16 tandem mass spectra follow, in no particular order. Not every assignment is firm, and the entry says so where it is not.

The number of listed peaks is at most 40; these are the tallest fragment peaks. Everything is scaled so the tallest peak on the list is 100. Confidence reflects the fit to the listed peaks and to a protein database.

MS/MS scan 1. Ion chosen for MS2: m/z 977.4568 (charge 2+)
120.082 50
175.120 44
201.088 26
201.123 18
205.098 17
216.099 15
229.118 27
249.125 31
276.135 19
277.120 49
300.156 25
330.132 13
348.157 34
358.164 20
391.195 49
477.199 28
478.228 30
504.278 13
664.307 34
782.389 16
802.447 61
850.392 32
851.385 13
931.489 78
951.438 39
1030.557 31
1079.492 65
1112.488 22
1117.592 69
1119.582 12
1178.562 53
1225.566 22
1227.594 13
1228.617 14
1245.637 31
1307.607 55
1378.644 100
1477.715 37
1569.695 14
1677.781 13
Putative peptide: FEAEVAEVQTWWSSER
Confidence: near certain
Formula: C88H124N22O29
Backbone bonds with an ion: 13 of 15
Observed mass: 1952.899 Da
Residues whose order the peaks leave open: F1-E2, S14-E15
Identified fragments: y_1 +R (175.120), y_3 +SE (391.195), y_4 +S (478.228), y_5 +W (664.307), y_6 +W (850.392), y_7 +T (951.438), y_8 +Q (1079.492), y_9 +V (1178.562), y_10 +E (1307.607), y_11 +A (1378.644), y_12 +V (1477.715), y_14 +AE (1677.781), b_2 +FE (277.120), b_3 +A (348.157), b_4 +E (477.199), a_2 (249.125), int EA (201.088), int EV-CO (201.123), int EV (229.118), int AEV (300.156), int EAE (330.132), imm F (120.082)

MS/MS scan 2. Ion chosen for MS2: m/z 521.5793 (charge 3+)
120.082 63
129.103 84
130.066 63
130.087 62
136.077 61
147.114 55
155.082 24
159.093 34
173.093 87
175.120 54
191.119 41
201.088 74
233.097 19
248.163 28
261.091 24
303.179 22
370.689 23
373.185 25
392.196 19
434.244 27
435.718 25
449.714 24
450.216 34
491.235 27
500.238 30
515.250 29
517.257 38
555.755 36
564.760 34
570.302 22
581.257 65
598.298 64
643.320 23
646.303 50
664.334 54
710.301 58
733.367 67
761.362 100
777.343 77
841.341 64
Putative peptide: AFADASM[Oxidation]NTAYEKK
Confidence: toss-up
Observed mass: 1561.716 Da
Identified fragments: y_1 +K (147.114), y_1-H2O (129.103), y_1-NH3 (130.087), a_2 (191.119), imm F (120.082), imm Y (136.077)

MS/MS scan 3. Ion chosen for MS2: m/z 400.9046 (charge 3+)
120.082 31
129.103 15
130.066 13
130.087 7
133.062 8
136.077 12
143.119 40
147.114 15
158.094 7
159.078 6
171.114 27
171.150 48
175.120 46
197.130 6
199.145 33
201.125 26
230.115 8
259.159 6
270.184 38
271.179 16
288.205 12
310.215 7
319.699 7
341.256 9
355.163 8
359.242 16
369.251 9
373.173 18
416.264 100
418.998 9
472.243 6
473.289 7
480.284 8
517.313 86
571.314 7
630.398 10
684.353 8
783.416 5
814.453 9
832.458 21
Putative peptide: VVAVSDITGAIR
Confidence: near certain
Formula: C52H93N15O17
Backbone bonds with an ion: 9 of 11
Observed mass: 1199.692 Da
Residues whose order the peaks leave open: S5-D6
Identified fragments: y_1 +R (175.120), y_2 +I (288.205), y_3 +A (359.242), y_4 +G (416.264), y_5 +T (517.313), y_5^2+ (259.159), y_6 +I (630.398), y_8 +SD (832.458), b_2 +VV (199.145), b_3 +A (270.184), b_4 +V (369.251), b_6 +SD (571.314), y_1-NH3 (158.094), y_2-NH3 (271.179), y_8-H2O (814.453), a_2 (171.150), a_4 (341.256), int VA-CO (143.119), int TG (159.078), int VA (171.114), int TGA (230.115), int AVSD (373.173)

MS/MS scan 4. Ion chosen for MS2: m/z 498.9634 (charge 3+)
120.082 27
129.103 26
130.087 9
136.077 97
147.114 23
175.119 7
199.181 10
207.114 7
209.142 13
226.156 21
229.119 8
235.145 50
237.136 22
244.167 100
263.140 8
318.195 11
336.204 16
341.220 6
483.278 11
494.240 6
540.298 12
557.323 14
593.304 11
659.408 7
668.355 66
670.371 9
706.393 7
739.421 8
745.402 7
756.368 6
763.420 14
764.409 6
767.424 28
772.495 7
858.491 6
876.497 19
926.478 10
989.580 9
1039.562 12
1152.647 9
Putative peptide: VYEGGLHVLGIIPK
Confidence: very likely
Formula: C71H115N17O18
Backbone bonds with an ion: 4 of 13
Observed mass: 1493.868 Da
Residues whose order the peaks leave open: V1-Y2, E3-H7, V8-I12
Identified fragments: y_1 +K (147.114), y_2 +P (244.167), b_2 +VY (263.140), b_7 (756.368), y_1-H2O (129.103), y_1-NH3 (130.087), y_2-H2O (226.156), a_2 (235.145), imm Y (136.077)

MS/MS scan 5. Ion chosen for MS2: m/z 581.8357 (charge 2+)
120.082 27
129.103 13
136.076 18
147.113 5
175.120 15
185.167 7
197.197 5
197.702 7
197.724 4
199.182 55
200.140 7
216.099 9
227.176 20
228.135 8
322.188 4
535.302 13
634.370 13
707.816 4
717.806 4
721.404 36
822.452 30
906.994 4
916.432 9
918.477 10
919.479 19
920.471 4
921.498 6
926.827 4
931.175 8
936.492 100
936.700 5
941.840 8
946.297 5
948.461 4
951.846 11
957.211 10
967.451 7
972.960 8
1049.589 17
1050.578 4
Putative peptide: ILNTSVNVFR
Confidence: near certain
Formula: C52H87N15O15
Backbone bonds with an ion: 8 of 9
Observed mass: 1161.657 Da
Residues whose order the peaks leave open: N7-V8
Identified fragments: y_1 +R (175.120), y_2 +F (322.188), y_4 +NV (535.302), y_5 +V (634.370), y_6 +S (721.404), y_7 +T (822.452), y_8 +N (936.492), y_9 +L (1049.589), b_2 +IL (227.176), y_8-H2O (918.477), a_2 (199.182), int LN-CO (200.140), int NT (216.099), int LN (228.135), imm F (120.082)

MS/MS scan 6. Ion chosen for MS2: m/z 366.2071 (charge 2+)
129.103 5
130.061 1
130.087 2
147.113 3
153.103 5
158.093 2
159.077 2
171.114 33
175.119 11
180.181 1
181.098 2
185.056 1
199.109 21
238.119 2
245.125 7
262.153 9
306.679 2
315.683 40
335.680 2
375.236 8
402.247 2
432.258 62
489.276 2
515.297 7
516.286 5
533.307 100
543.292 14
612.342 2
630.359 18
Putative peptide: TPTGLSR
Confidence: near certain
Formula: C30H54N10O11
Backbone bonds with an ion: 6 of 6
Observed mass: 730.400 Da
Residues whose order the peaks leave open: none
Identified fragments: y_1 +R (175.119), y_2 +S (262.153), y_3 +L (375.236), y_4 +G (432.258), y_5 +T (533.307), y_6 +P (630.359), y_6^2+ (315.683), b_2 +TP (199.109), y_1-NH3 (158.093), y_2-NH3 (245.125), y_5-H2O (515.297), y_6-H2O (612.342), y_6-H2O^2+ (306.679), b_2-H2O (181.098), a_2 (171.114), int TG (159.077)

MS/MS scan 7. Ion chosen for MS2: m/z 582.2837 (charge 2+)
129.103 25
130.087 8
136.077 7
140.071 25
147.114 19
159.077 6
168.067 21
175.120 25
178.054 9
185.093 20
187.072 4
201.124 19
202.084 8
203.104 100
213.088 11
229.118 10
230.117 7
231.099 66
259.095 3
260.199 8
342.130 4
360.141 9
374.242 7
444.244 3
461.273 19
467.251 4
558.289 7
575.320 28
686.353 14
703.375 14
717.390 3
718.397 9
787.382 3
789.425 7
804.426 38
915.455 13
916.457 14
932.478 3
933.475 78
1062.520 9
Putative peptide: TEETQNSNLK
Confidence: near certain
Formula: C46H78N14O21
Backbone bonds with an ion: 9 of 9
Observed mass: 1162.553 Da
Residues whose order the peaks leave open: none
Identified fragments: y_1 +K (147.114), y_2 +L (260.199), y_3 +N (374.242), y_4 +S (461.273), y_5 +N (575.320), y_6 +Q (703.375), y_7 +T (804.426), y_8 +E (933.475), y_9 +E (1062.520), b_2 +TE (231.099), b_3 +E (360.141), y_1-H2O (129.103), y_1-NH3 (130.087), y_4-NH3 (444.244), y_5-NH3 (558.289), y_6-NH3 (686.353), y_8-H2O (915.455), y_8-NH3 (916.457), b_2-H2O (213.088), b_3-H2O (342.130), a_2 (203.104), int NS (202.084), int TQ (230.117), int EE (259.095)

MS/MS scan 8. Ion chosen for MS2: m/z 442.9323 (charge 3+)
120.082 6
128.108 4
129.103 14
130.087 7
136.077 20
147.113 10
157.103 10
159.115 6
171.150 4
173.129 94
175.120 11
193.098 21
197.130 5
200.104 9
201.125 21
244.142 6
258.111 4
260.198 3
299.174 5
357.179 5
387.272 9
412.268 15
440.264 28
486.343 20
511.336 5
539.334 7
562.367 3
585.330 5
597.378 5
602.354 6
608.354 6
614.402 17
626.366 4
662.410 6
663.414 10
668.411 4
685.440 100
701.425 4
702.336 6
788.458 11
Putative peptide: RSPVVSVQEVVK
Confidence: near certain
Formula: C58H103N17O18
Backbone bonds with an ion: 7 of 11
Observed mass: 1325.775 Da
Residues whose order the peaks leave open: R1-S2, P3-V4, Q8-E9
Identified fragments: y_1 +K (147.113), y_3^2+ +VV (173.129), y_5 +QE (602.354), y_6 +V (701.425), y_7 +S (788.458), b_2 +RS (244.142), b_4 +PV (440.264), b_5 +V (539.334), b_6 +S (626.366), y_1-H2O (129.103), y_1-NH3 (130.087), y_5-NH3 (585.330), b_6-H2O (608.354), a_4 (412.268), a_5 (511.336), int VQE (357.179)

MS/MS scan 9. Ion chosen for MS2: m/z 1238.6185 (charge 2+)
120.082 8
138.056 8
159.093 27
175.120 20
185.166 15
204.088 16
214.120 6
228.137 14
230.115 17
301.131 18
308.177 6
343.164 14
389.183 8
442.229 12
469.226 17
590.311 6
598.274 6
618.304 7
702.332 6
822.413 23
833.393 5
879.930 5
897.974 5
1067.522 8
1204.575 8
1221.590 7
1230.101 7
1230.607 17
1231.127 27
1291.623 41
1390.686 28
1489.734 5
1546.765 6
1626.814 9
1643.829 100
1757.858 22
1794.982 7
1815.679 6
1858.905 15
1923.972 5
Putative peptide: GIWNFTNPGVVSHNEILEMYR
Confidence: near certain
Formula: C112H166N30O32S
Backbone bonds with an ion: 12 of 20
Observed mass: 2475.222 Da
Residues whose order the peaks leave open: G1-F5, N14-L17, M19-Y20
Identified fragments: y_1 +R (175.120), y_3 +MY (469.226), y_4 +E (598.274), y_8 (1067.522), y_9 +H (1204.575), y_10 +S (1291.623), y_11 +V (1390.686), y_12 +V (1489.734), y_13 +G (1546.765), y_14 +P (1643.829), y_14^2+ (822.413), y_15 +N (1757.858), y_16 +T (1858.905), b_5 (618.304), b_7 +TN (833.393), y_14-NH3 (1626.814), b_6-NH3 (702.332), a_5 (590.311), p-NH3^2+ (1230.101), int WN (301.131), imm F (120.082), imm W (159.093), p-NH3^2+ 13C (1230.607)

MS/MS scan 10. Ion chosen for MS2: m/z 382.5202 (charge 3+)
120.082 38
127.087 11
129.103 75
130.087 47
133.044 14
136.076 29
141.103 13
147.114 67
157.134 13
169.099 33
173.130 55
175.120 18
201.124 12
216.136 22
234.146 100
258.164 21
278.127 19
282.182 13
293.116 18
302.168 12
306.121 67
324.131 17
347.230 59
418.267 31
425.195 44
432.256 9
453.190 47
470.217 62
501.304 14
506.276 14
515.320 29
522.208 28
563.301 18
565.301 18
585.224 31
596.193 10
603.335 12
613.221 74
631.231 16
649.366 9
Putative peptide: EGHFC[Carbamidomethyl]PALSK
Confidence: near certain
Formula: C50H76N14O15S
Backbone bonds with an ion: 6 of 9
Observed mass: 1144.539 Da
Residues whose order the peaks leave open: E1-H3, F4-C5
Identified fragments: y_1 +K (147.114), y_2 +S (234.146), y_3 +L (347.230), y_4 +A (418.267), y_5 +P (515.320), y_5^2+ (258.164), b_3 +EGH (324.131), b_5 +FC[Carbamidomethyl] (631.231), y_1-H2O (129.103), y_1-NH3 (130.087), y_2-H2O (216.136), y_4-NH3^2+ (201.124), b_3-H2O (306.121), b_4-H2O (453.190), b_5-H2O (613.221), int PA-CO (141.103), int PA (169.099), int PAL (282.182), imm F (120.082), imm C(cam) (133.044)

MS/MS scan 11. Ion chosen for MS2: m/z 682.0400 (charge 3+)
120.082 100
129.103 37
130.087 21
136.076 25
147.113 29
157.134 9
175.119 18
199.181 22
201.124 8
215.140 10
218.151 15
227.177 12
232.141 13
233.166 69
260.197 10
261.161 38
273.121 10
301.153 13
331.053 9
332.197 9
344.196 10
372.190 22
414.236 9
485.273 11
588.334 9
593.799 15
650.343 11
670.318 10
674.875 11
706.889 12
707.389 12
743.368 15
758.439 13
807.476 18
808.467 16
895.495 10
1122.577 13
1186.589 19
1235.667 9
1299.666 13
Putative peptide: LFASNVLISGM[Oxidation]HGLGAEIAK
Confidence: near certain
Formula: C91H150N24O27S
Backbone bonds with an ion: 10 of 19
Observed mass: 2043.098 Da
Residues whose order the peaks leave open: L1-F2, S4-V6, S9-M11, G13-L14, G15-I18
Identified fragments: y_1 +K (147.113), y_2 +A (218.151), y_6 (588.334), y_8 +GL (758.439), y_9 +H (895.495), y_12 +SGM[Oxidation] (1186.589), y_12^2+ (593.799), y_13 +I (1299.666), y_13^2+ (650.343), y_14^2+ +L (706.889), b_2 +LF (261.161), b_3 +A (332.197), y_1-H2O (129.103), y_1-NH3 (130.087), y_2-NH3 (201.124), y_13-CH4SO (1235.667), a_2 (233.166), int LI-CO (199.181), int LI (227.177), int ASN (273.121), int SNV (301.153), int ASNV (372.190), int SNVL (414.236), imm F (120.082), y_14^2+ 13C (707.389)

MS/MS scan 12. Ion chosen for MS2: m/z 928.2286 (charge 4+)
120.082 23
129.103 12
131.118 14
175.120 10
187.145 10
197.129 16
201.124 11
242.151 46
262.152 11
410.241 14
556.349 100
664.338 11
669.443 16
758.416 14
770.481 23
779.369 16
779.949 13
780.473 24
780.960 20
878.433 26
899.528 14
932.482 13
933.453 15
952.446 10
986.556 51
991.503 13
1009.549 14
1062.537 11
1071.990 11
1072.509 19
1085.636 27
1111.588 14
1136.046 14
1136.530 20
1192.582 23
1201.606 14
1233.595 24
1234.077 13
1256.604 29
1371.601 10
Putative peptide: LQLDYVDILHC[Carbamidomethyl]HDIEFGSLDQIVSETIPALQK
Confidence: very likely
Formula: C166H261N41O53S
Backbone bonds with an ion: 9 of 31
Observed mass: 3708.885 Da
Residues whose order the peaks leave open: L1-Q2, L3-D20, P28-K32
Identified fragments: y_5 (556.349), y_6 +I (669.443), y_7 +T (770.481), y_8 +E (899.528), y_9 +S (986.556), y_10 +V (1085.636), b_2 +LQ (242.151), b_20^2+ (1192.582), b_21^2+ +Q (1256.604), y_1-H2O (129.103), int SL (201.124), int PALQ (410.241), imm F (120.082)

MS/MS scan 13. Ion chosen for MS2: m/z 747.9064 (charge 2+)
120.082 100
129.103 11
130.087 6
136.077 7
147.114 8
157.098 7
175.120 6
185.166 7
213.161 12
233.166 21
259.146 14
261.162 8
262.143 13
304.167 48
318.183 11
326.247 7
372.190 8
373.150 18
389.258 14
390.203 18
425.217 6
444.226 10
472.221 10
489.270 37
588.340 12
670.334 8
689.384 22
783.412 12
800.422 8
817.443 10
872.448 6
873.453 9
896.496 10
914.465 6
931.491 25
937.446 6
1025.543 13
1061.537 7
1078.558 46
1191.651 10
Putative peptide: VGFIFNQTVVQDK
Confidence: near certain
Formula: C69H107N17O20
Backbone bonds with an ion: 11 of 12
Observed mass: 1493.798 Da
Residues whose order the peaks leave open: V1-G2
Identified fragments: y_1 +K (147.114), y_2 +D (262.143), y_3 +Q (390.203), y_4 +V (489.270), y_5 +V (588.340), y_6 +T (689.384), y_7 +Q (817.443), y_8 +N (931.491), y_9 +F (1078.558), y_10 +I (1191.651), b_2 +VG (157.098), b_3 +F (304.167), y_1-NH3 (130.087), y_3-H2O (372.190), y_7-NH3 (800.422), y_8-NH3 (914.465), y_9-NH3 (1061.537), a_2 (129.103), int FI-CO (233.166), int FI (261.162), int GFI (318.183), imm F (120.082)

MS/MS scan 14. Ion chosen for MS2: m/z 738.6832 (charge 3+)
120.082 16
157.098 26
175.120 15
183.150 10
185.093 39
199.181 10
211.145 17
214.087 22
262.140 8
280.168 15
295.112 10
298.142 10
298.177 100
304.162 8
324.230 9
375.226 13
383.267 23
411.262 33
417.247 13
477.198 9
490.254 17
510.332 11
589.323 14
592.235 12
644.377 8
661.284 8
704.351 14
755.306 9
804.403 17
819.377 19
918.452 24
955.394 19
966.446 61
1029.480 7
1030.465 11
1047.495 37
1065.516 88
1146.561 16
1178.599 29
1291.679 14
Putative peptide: FM[Oxidation]PEAYAELVENC[Carbamidomethyl]NILER
Confidence: near certain
Formula: C96H148N24O32S2
Backbone bonds with an ion: 12 of 17
Observed mass: 2213.028 Da
Residues whose order the peaks leave open: F1-M2, P3-A5, A7-E8, N14-I15
Identified fragments: y_1 +R (175.120), y_2 +E (304.162), y_3 +L (417.247), y_5 +NI (644.377), y_6 +C[Carbamidomethyl] (804.403), y_7 +N (918.452), y_8 +E (1047.495), y_9 +V (1146.561), b_2 +FM[Oxidation] (295.112), b_5 +PEA (592.235), b_6 +Y (755.306), b_8 +AE (955.394), y_8-H2O (1029.480), y_8-NH3 (1030.465), int PEA (298.142), int PEAYAE (661.284), imm F (120.082)

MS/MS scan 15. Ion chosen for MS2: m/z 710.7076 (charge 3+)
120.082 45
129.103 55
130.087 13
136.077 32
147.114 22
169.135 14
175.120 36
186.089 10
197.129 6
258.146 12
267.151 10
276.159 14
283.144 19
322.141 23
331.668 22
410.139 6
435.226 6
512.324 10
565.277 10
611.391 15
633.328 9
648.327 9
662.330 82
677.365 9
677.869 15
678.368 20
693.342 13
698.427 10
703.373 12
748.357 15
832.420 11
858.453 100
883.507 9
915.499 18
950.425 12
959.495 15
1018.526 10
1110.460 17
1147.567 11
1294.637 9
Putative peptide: KQGVVVSGQNSSTPVPGGFER
Confidence: very likely
Formula: C91H148N28O31
Backbone bonds with an ion: 9 of 20
Observed mass: 2129.101 Da
Residues whose order the peaks leave open: K1-V5, G8-Q9, N10-S12, P14-V15, G17-E20
Identified fragments: y_1 +R (175.120), y_5 (565.277), y_5^2+ (283.144), y_6 +P (662.330), y_6^2+ (331.668), y_8 +PV (858.453), y_9 +T (959.495), b_5 (512.324), b_6 +V (611.391), b_7 +S (698.427), b_9 +GQ (883.507), int PV-CO (169.135), int QG (186.089), int PV (197.129), imm F (120.082)

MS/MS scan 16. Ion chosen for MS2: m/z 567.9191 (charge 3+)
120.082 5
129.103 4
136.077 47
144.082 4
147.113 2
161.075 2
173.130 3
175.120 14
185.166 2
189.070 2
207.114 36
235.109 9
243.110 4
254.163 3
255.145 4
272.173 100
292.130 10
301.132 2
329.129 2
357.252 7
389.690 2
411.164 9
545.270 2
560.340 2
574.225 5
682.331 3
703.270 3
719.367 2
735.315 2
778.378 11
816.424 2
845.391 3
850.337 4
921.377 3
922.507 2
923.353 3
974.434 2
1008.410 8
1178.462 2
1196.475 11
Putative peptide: AYGMSAFEYHGTDPR
Confidence: near certain
Formula: C75H104N20O24S
Backbone bonds with an ion: 8 of 14
Observed mass: 1700.735 Da
Residues whose order the peaks leave open: A1-Y2, M4-F7, G11-D13
Identified fragments: y_1 +R (175.120), y_2 +P (272.173), y_5 +GTD (545.270), y_6 +H (682.331), y_7 +Y (845.391), y_8 +E (974.434), b_2 +AY (235.109), b_3 +G (292.130), y_2-H2O (254.163), y_2-NH3 (255.145), a_2 (207.114), int GM-CO (161.075), int GM (189.070), int YH (301.132), int HGTD (411.164), imm F (120.082), imm Y (136.077)

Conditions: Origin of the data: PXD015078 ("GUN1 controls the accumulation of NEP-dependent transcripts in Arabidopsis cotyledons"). The sample originates from Arabidopsis thaliana. Digestion was done with trypsin. Spectra from Q Exactive.